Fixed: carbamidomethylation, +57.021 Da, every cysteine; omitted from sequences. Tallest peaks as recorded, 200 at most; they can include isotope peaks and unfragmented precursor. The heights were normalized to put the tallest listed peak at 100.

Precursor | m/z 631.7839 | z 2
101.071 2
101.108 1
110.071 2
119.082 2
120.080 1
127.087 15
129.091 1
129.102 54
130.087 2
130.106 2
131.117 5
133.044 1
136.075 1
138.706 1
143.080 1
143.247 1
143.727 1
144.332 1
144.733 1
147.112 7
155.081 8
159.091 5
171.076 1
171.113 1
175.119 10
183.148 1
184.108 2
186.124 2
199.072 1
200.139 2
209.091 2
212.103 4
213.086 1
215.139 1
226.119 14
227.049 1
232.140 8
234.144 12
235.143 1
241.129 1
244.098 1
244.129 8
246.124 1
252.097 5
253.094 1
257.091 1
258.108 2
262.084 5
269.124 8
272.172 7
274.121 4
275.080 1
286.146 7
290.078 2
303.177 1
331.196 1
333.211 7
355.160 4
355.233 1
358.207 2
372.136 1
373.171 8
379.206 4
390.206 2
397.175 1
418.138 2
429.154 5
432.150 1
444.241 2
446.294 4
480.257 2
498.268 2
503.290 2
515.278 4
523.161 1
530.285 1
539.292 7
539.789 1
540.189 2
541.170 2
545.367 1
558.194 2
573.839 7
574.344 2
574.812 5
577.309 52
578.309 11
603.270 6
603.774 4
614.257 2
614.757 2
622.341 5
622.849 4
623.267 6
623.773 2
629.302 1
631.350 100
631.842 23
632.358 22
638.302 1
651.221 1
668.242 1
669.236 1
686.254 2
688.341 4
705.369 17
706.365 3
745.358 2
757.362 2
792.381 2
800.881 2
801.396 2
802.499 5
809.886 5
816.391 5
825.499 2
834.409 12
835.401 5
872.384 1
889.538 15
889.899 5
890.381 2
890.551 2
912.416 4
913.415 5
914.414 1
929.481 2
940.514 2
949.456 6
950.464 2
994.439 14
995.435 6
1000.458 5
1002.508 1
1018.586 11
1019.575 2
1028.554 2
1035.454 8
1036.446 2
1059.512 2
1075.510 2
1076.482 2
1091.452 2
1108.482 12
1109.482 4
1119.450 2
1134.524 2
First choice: GPNCEQPTFGR - high
Elemental formula: C52H79N17O18S | Bond coverage: 10 of 10 | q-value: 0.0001 | Observed mass: 1261.553 Da | Residues whose order the peaks leave open: none
What each peak is:
y1: 175.119
y2: 232.140
y3: 379.206
y4: 480.257
y5: 577.309
y6: 705.369
y7: 834.409
y8: 994.439
y9: 1108.482
y10^2+: 603.270
b2: 155.081
b3: 269.124
b4: 429.154
b5: 558.194
b6: 686.254
y6-NH3: 688.341
y7-H2O: 816.391
y9-NH3: 1091.452
b3-NH3: 252.097
b5-H2O: 540.189
b5-NH3: 541.170
b6-H2O: 668.242
a2: 127.087
a3: 241.129
p-NH3^2+: 623.267
int EQP: 355.160
int PNC: 372.136
int CEQ: 418.138
Imm-Q: 101.071
Imm-F: 120.080
Imm-C(cam): 133.044
y5 isotope: 578.309
y10^2+ isotope: 603.774
p-NH3^2+ isotope: 623.773
y8 isotope: 995.435
y9 isotope: 1109.482

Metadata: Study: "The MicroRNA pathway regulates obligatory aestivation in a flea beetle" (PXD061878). The specimen is from Psylliodes chrysocephalus. Recorded for this sample: material: whole body, adult females (pool of 4). Digestion: trypsin. Spectra were acquired by HCD fragmentation; the instrument was Q Exactive.